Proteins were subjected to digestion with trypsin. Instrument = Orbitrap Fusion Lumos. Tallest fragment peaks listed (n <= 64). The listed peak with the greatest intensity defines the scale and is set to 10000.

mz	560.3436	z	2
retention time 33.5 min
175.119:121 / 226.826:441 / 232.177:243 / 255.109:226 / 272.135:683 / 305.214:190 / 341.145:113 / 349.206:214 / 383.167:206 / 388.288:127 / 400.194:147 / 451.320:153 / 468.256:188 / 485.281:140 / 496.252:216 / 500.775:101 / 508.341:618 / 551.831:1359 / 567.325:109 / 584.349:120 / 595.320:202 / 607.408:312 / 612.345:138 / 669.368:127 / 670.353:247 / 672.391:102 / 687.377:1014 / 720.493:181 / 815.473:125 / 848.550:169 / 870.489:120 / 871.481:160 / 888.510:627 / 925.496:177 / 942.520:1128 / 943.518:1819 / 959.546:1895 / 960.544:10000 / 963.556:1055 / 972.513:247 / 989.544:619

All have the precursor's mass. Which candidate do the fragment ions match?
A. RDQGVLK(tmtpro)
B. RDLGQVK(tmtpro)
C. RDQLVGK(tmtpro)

It is C, RDQLVGK(tmtpro). b and y ions that find a matching peak: 6 for A, 4 for B and 9 for C.

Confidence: near certain
Fragment ions: 451.32: y1, 508.34: y2, 607.41: y3, 720.49: y4, 848.55: y5, 272.14: b2, 400.19: b3, 612.35: b5, 669.37: b6, 255.11: b2-NH3, 383.17: b3-NH3, 496.25: b4-NH3, 595.32: b5-NH3, 584.35: a5, 551.83: p-NH3++, 305.21: tag ion